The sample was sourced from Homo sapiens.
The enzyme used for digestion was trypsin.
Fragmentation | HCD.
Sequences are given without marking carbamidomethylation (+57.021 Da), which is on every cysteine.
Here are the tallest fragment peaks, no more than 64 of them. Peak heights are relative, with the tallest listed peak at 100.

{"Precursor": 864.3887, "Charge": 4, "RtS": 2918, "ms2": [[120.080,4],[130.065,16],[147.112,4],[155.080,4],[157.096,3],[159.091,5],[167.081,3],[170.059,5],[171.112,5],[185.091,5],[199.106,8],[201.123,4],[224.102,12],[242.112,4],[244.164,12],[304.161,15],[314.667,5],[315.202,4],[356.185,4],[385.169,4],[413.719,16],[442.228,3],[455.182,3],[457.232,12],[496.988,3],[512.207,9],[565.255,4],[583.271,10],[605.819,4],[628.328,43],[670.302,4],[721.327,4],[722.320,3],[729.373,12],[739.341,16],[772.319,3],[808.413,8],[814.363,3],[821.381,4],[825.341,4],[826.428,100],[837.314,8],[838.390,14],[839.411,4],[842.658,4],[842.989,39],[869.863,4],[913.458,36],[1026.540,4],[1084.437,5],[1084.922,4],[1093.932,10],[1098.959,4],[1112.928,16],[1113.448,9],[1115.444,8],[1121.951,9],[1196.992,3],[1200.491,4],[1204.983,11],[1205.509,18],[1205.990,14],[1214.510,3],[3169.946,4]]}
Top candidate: GPGGQDGGLVWECSAGHTFSWGPSLSPTPSEAPK selected as M+1 [high, 90%]
Modifications: only the fixed ones
Calculated monoisotopic mass: 3452.5732 Da
Taxon: Homo sapiens
Precursor neutral mass: 3453.526 Da (M+1 peak)
Peak annotations:
m/z 120.080: imm F
m/z 147.112: y1
m/z 155.080: b2
m/z 157.096: internal PS-CO
m/z 159.091: imm W
m/z 167.081: internal PS-H2O
m/z 171.112: internal GL
m/z 185.091: internal PS
m/z 199.106: internal PT
m/z 201.123: internal SL
m/z 224.102: internal GPS-H2O
m/z 242.112: internal GPS
m/z 244.164: y2
m/z 314.667: y6++
m/z 315.202: y3
m/z 356.185: y7-H2O++
m/z 385.169: internal PSEA
m/z 413.719: y8++
m/z 455.182: internal PGGQD
m/z 457.232: y9++
m/z 512.207: b6
m/z 583.271: internal PTPSEA
m/z 605.819: y12++
m/z 628.328: y6
m/z 721.327: b9-H2O
m/z 729.373: y7
m/z 739.341: b9
m/z 808.413: y8-H2O
m/z 821.381: b10-NH3
m/z 826.428: y8
m/z 913.458: y9
m/z 1026.540: y10
m/z 1205.509: b24-H2O++
m/z 1214.510: b24++